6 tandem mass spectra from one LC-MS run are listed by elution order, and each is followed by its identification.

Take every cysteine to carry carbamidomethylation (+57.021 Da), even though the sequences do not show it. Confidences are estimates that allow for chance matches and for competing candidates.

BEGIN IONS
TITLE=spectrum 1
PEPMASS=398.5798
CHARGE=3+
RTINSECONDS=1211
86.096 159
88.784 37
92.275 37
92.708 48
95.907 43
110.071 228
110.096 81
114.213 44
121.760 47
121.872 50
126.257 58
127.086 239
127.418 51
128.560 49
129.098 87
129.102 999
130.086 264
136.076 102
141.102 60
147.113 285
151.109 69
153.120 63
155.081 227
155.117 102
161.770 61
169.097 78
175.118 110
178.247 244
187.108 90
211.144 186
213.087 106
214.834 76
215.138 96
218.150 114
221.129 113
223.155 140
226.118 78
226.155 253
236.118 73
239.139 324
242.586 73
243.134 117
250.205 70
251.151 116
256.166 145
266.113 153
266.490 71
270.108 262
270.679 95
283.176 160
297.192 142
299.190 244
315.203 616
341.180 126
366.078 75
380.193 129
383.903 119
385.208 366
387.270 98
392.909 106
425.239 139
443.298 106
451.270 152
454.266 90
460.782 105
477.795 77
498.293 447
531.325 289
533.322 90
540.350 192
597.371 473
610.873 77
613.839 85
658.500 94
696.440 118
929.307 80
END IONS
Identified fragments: 86.096: L/I immonium | 129.102: y1-H2O | 130.086: y1-NH3 | 147.113: y1 | 218.150: y2 | 239.139: b2-NH3 | 256.166: b2 | 270.679: y5++ | 283.176: int(GPK) | 297.192: y3-H2O | 315.203: y3 | 385.208: b3 | 392.909: p-NH3+++ | 443.298: y4 | 460.782: y9-H2O++ | 498.293: b4 | 540.350: y5 | 597.371: p++ | 696.440: y7
Proposed peptide: [+26.0157]-TKELVGPKPAK (confidence 90%)
PTMs: an acetaldehyde adduct on the N-terminus
Mass error: -0.3 ppm
Share of listed intensity explained: 45%
Backbone bonds with an ion: 8 of 10

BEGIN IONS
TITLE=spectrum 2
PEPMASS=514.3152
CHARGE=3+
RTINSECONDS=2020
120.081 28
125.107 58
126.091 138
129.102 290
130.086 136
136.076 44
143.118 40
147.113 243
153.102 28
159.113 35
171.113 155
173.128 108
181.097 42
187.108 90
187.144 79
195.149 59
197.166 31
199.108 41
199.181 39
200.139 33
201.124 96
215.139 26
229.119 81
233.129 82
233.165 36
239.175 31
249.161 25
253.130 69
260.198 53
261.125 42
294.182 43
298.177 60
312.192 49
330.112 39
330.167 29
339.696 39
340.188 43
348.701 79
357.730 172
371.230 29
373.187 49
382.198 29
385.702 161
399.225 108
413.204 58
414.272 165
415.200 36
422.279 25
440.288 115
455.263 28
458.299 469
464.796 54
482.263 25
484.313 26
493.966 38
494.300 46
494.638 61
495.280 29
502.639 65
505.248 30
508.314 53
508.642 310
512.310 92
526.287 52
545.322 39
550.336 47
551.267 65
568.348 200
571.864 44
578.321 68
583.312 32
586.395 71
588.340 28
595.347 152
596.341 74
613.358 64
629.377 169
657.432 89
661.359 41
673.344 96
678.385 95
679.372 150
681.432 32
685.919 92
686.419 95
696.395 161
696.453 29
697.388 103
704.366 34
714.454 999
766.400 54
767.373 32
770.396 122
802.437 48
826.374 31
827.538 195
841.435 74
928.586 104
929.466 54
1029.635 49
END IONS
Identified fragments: 129.102: y1-H2O | 130.086: y1-NH3 | 143.118: a1 | 147.113: y1 | 171.113: b1 | 181.097: int(PT-H2O) | 187.144: int(IT-CO) | 199.108: int(PT) | 200.139: int(AK) | 201.124: int(ID-CO) | 215.139: int(IT) | 229.119: int(ID) | 260.198: y2 | 294.182: int(PTI-H2O) | 298.177: b5-H2O++ | 312.192: int(PTI) | 330.167: int(DIT) | 348.701: b6-H2O++ | 357.730: y7++ | 371.230: a3 | 382.198: b3-NH3 | 399.225: b3 | 414.272: y8++ | 440.288: y4-H2O | 458.299: y4 | 464.796: y9++ | 484.313: a4 | 494.300: b4-H2O | 495.280: b4-NH3 | 508.314: p-H2O+++ | 508.642: p-NH3+++ | 512.310: b4 | 571.864: y11++ | 586.395: y5 | 595.347: b5-H2O | 613.358: b5 | 629.377: y12++ | 657.432: y6 | 685.919: y13++ | 686.419: y13++ M+1 | 696.395: b6-H2O | 714.454: y7 | 827.538: y8 | 928.586: y9 | 1029.635: y10
Proposed peptide: [+42.0106]-KIDITTIGAKPTIK (confidence 90%)
PTMs: acetylation on the N-terminus
Mass error: +0.1 ppm
Share of listed intensity explained: 63%
Backbone bonds with an ion: 12 of 13

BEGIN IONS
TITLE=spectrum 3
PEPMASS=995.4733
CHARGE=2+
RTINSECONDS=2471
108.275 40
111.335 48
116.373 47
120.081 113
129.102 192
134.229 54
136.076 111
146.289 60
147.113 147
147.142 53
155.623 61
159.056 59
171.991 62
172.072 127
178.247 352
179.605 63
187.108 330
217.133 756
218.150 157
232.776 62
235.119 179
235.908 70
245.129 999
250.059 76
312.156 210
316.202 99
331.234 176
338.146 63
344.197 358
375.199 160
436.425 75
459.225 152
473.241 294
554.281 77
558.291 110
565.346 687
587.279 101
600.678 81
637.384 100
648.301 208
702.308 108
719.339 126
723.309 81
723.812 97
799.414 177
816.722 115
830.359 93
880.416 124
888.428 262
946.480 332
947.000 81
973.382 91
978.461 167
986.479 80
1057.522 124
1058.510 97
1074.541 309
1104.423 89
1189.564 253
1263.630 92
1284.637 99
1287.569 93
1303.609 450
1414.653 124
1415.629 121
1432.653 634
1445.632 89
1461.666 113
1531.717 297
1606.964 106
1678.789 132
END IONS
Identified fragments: 120.081: F immonium | 129.102: y1-H2O | 147.113: y1 | 187.108: a2 | 217.133: int(PF-CO) | 218.150: y2 | 235.119: int(PH) | 245.129: int(PF) | 312.156: b3 | 331.234: y3 | 344.197: int(VPF) | 459.225: b4 | 473.241: int(PFVE) | 558.291: b5 | 565.346: y5 | 587.279: int(PFVEN) | 702.308: int(PFVEND) | 799.414: y7 | 830.359: b14++ | 888.428: y15++ | 946.480: y8 | 1057.522: y9-NH3 | 1074.541: y9 | 1189.564: y10 | 1303.609: y11 | 1414.653: y12-H2O | 1415.629: y12-NH3 | 1432.653: y12 | 1531.717: y13 | 1678.789: y14
Proposed peptide: DVPFVENDQFM[+31.9898]APHIAK (confidence 90%)
PTMs: dioxidation on M11
Mass error: +0.9 ppm
Share of listed intensity explained: 68%
Backbone bonds with an ion: 13 of 16
Protein's organism: Prevotella intermedia

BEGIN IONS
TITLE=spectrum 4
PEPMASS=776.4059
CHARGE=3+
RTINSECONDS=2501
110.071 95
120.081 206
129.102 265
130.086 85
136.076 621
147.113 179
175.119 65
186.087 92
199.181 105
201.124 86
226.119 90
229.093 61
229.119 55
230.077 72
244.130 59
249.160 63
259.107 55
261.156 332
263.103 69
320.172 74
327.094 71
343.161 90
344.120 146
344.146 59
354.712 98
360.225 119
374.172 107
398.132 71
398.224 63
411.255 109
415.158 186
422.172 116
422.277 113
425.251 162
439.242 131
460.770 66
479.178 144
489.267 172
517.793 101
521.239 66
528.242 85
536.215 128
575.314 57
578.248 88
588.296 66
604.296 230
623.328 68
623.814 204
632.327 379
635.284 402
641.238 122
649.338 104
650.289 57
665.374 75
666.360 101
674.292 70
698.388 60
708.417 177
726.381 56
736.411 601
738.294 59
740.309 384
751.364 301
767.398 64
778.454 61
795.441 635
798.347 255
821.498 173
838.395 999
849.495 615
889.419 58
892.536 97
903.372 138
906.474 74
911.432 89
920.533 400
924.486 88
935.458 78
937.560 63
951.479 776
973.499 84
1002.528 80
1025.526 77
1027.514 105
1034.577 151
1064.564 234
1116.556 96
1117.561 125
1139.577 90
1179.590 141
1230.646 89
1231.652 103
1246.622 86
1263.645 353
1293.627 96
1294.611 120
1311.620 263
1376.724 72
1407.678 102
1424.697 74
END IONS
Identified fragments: 120.081: F immonium | 129.102: y1-H2O | 130.086: y1-NH3 | 147.113: y1 | 186.087: int(AN) | 201.124: int(SI) | 229.093: int(NN) | 229.119: int(DL) | 230.077: int(ND) | 244.130: y2-NH3 | 261.156: y2 | 263.103: int(FD) | 343.161: int(NDL) | 344.120: int(NND) | 344.146: int(DEV) | 360.225: y3 | 415.158: int(ANND) | 425.251: b8++ | 439.242: b4 | 460.770: b9++ | 479.178: int(SFDE) | 489.267: y4 | 517.793: b10++ | 604.296: y5 | 623.328: b6 | 623.814: b12-NH3++ | 632.327: b12++ | 665.374: int(PNRPSI) | 708.417: a7 | 736.411: b7 | 751.364: y6 | 821.498: a8 | 838.395: y7 | 849.495: b8 | 892.536: a9 | 920.533: b9 | 951.479: y8 | 1025.526: b19-NH3++ | 1034.577: b10 | 1064.564: y9 | 1179.590: y10 | 1246.622: b12-NH3 | 1263.645: b12 | 1293.627: y11 | 1376.724: b13 | 1407.678: y12
Proposed peptide: APNRPSIIANNDLLSFDEVNK (confidence 99%)
PTMs: none
Mass error: +1.8 ppm
Share of listed intensity explained: 58%
Backbone bonds with an ion: 16 of 20
Protein's organism: Prevotella intermedia

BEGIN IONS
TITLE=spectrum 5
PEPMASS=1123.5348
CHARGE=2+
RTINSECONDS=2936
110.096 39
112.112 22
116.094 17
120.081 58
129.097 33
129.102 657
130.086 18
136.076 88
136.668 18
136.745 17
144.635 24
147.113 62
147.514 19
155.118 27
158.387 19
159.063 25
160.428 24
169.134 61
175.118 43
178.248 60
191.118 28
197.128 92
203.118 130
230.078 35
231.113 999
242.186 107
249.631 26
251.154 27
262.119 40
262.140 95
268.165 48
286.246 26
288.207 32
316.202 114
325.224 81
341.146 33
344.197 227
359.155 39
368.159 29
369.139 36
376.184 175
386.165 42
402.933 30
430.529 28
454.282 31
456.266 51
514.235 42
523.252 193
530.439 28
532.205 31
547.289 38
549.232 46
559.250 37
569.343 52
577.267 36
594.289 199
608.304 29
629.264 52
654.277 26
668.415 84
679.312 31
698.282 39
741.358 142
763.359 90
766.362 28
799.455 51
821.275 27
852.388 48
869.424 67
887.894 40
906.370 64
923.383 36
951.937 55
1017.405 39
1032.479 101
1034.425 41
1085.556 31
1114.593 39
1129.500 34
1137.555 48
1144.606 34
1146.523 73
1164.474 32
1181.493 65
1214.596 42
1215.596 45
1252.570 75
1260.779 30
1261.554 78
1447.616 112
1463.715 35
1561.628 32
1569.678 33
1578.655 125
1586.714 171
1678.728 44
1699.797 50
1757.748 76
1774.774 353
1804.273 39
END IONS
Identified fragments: 120.081: F immonium | 129.102: y1-H2O | 130.086: y1-NH3 | 136.076: Y immonium | 147.113: y1 | 169.134: int(PV-CO) | 197.128: int(PV) | 203.118: a2 | 230.078: int(DN) | 231.113: b2 | 242.186: int(IK) | 262.119: int(FN) | 262.140: y2 | 316.202: a3 | 325.224: int(KPV) | 344.197: b3 | 359.155: y3-NH3 | 376.184: y3 | 454.282: b4-H2O | 456.266: int(KPVM) | 514.235: int(PVMGE) | 523.252: y4 | 569.343: b5 | 577.267: y5-NH3 | 594.289: y5 | 629.264: int(PVMGED) | 668.415: b6 | 741.358: y6 | 799.455: b7 | 852.388: y7-NH3 | 869.424: y7 | 887.894: y15++ | 951.937: y16++ | 1032.479: y8 | 1129.500: y9-NH3 | 1146.523: y9 | 1214.596: b11 | 1215.596: b11 M+1 | 1261.554: y10 | 1447.616: y12 | 1561.628: y13-NH3 | 1578.655: y13 | 1757.748: y15-NH3 | 1774.774: y15
Proposed peptide: [+26.0157]-FGIKPVMGEDNYQFAFNDK (confidence 90%)
PTMs: an acetaldehyde adduct on the N-terminus
Mass error: +1.6 ppm
Share of listed intensity explained: 71%
Backbone bonds with an ion: 16 of 18

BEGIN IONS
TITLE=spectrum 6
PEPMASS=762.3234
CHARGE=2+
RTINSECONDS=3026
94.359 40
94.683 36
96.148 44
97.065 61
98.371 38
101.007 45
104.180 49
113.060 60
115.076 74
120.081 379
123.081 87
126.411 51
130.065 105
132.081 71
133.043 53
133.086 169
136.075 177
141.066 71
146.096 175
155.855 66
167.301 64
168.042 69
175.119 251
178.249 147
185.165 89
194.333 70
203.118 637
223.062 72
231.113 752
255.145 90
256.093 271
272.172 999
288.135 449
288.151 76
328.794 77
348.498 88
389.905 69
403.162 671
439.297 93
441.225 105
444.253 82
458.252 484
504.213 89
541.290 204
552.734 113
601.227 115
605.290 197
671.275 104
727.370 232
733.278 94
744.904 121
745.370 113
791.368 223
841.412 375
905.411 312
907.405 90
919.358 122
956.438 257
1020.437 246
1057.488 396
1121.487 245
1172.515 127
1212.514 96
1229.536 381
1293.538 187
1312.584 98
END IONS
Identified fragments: 120.081: F immonium | 146.096: a1 | 175.119: y1 | 203.118: a2 | 231.113: b2 | 255.145: y2-NH3 | 272.172: y2 | 288.135: b3 | 403.162: b4 | 441.225: y3-NH3 | 458.252: y3 | 504.213: b5 | 541.290: y4-CH4SO | 552.734: y8-NH3++ | 601.227: b6-H2O | 605.290: y4 | 727.370: y5-CH4SO | 733.278: b7 | 791.368: y5 | 841.412: y6-CH4SO | 905.411: y6 | 919.358: b8 | 956.438: y7-CH4SO | 1020.437: y7 | 1057.488: y8-CH4SO | 1121.487: y8 | 1172.515: y9-CH4SO | 1229.536: y10-CH4SO | 1293.538: y10
Proposed peptide: [+26.0157]-FGGDTDNWM[+15.9949]WPR (confidence 90%)
PTMs: an acetaldehyde adduct on the N-terminus and oxidation on M9
Mass error: +1.5 ppm
Share of listed intensity explained: 74%
Backbone bonds with an ion: 10 of 11

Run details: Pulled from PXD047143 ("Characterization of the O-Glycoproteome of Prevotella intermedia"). Sample source (organism): Prevotella intermedia ATCC 25611 = DSM 20706. The sample: strain: ATCC 25611. Enzyme used for proteolysis: trypsin. Data acquired on Orbitrap Fusion Lumos.